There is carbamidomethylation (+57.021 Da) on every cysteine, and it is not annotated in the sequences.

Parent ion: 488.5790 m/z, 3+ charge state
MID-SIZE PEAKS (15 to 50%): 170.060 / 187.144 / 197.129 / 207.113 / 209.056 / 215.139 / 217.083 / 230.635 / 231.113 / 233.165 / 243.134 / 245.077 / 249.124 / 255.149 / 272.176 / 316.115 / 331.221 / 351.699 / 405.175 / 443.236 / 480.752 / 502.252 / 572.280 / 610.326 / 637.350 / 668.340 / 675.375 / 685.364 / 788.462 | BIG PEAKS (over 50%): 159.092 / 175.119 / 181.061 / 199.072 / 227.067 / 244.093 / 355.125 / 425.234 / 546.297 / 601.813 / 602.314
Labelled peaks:
175.12  y1 +R
331.22  y2 +R
230.64  y3^2+ +E
351.70  y5^2+ +LE
425.23  y6^2+ +F
546.30  y8^2+ +LE
610.33  y9^2+ +Q
245.08  b2 +ED
443.24  y3-17
572.28  y4-17
685.36  y5-17
480.75  y7-18^2+
601.81  y9-17^2+
227.07  b2-18
355.13  b3-18
217.08  a2
215.14  int(LE-28)
243.13  int(LE)
244.09  int(DQ)
602.31  y9-17^2+ M+1
Assignment: EDQLEFLEERR
Confidence in the match: secure, 99%
Other candidates: n/a
Mods: none; Formula: C62H98N18O23; Matched intensity: 57%; Measured neutral mass: 1462.715 Da; Stretches of unproven order: E1-D2, L4-E5, L7-E8

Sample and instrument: Cleaved with trypsin. Measurements were performed with Q Exactive as the instrument.